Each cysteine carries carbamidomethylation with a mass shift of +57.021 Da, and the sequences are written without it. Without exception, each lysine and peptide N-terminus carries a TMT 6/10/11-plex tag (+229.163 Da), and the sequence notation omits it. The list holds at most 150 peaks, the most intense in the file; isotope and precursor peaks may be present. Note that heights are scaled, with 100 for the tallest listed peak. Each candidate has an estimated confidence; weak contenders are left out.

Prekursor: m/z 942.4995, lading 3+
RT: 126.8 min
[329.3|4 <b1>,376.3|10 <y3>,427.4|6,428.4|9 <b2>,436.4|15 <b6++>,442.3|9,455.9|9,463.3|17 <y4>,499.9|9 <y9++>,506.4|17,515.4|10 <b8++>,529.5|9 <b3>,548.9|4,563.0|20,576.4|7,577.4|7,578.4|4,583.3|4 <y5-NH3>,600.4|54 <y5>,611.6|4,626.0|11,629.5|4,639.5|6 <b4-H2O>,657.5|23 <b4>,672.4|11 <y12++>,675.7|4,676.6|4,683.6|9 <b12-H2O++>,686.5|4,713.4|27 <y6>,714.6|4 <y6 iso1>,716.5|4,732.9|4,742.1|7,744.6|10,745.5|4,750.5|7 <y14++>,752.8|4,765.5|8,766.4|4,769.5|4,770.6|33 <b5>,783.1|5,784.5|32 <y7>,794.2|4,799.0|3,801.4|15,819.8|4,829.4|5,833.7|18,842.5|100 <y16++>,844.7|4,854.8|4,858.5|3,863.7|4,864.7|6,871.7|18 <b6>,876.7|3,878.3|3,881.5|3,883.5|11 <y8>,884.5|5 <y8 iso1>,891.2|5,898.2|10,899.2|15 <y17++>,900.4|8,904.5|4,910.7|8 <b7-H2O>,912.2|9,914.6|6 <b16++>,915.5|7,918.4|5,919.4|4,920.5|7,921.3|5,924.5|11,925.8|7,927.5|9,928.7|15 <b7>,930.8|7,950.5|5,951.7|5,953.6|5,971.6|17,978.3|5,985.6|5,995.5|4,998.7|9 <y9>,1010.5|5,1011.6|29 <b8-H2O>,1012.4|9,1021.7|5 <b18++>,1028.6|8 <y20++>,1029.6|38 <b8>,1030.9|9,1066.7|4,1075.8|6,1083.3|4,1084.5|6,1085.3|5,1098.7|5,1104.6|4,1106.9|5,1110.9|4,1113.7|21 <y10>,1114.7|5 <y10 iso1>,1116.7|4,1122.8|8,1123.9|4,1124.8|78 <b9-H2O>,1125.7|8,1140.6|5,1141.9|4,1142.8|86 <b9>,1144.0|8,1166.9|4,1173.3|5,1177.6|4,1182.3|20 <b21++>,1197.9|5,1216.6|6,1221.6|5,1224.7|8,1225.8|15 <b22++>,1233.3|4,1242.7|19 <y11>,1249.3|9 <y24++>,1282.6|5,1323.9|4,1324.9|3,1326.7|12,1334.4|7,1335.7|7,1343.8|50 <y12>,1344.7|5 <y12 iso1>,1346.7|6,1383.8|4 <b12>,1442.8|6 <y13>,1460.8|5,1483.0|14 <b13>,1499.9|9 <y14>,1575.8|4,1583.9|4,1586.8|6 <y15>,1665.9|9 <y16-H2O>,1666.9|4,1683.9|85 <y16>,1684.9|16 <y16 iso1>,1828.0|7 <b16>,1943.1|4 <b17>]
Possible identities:
  VVTQLTGTLPSGVTEDDVAIHSNSR [0.99]
PTMs: only the fixed ones
Formula: C117[13C]4H202N33[15N]O43
Theoretical neutral mass: 2824.4770 Da
Bond coverage: 22 of 24
Protein's organism: Homo sapiens
Measured neutral mass: 2824.477 Da

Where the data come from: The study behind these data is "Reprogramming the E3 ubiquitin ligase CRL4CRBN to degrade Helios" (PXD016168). The biological material was derived from Homo sapiens. Recorded for this sample: run type: fraction series; strain: Jurkat; material: cells; health: T-cell acute lymphoblastic leukemia cell line; time: 4 hours; tmt channels: vehicle (DMSO) x3, ALV1 1 µM, ALV2 1 µM; fraction: 12. For digestion, trypsin was used. Peptides were fragmented with CID and the spectra were recorded on Orbitrap Fusion Lumos. Fragments were measured at unit resolution, so match them within 0.5 m/z.